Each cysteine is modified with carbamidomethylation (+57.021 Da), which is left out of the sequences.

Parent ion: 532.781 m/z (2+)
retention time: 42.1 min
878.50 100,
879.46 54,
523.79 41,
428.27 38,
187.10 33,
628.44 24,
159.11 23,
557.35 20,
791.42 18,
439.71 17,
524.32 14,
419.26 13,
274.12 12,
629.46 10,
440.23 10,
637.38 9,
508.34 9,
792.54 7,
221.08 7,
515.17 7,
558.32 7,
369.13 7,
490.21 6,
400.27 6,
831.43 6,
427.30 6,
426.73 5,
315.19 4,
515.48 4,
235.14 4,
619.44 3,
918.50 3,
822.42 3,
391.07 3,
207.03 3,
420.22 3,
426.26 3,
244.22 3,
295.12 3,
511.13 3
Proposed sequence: SVSYAEPIAK - confident
Modified residues: none
Theoretical neutral mass: 1063.5550 Da
Bond coverage: 6 of 9
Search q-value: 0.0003
Observed mass: 1063.547 Da
Order not fixed by the main ion series: S1-V2, P7-A9
Interpreted peaks: a2 = 159.11 | b2 = 187.10 | b3 = 274.12 | b4-H2O = 419.26 | y4 = 428.27 | y8^2 = 439.71 | b5-H2O = 490.21 | b5 = 508.34 | precursor-H2O^2 = 523.79 | y5 = 557.35 | y5 isotope = 558.32 | y6 = 628.44 | y6 isotope = 629.46 | b6 = 637.38 | y7 = 791.42 | y7 isotope = 792.54 | y8 = 878.50 | y8 isotope = 879.46 | b9 = 918.50

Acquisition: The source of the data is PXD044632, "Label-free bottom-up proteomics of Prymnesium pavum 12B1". Sample: Prymnesium parvum. The sample: strain: 12B1; material: lyophilized cell pellet; extract: tryptic peptides (urea/SDS lysate). Proteins were digested with trypsin. MS/MS on Orbitrap Fusion, fragmentation by CID. The fragment scans are low resolution (about ±0.5 m/z).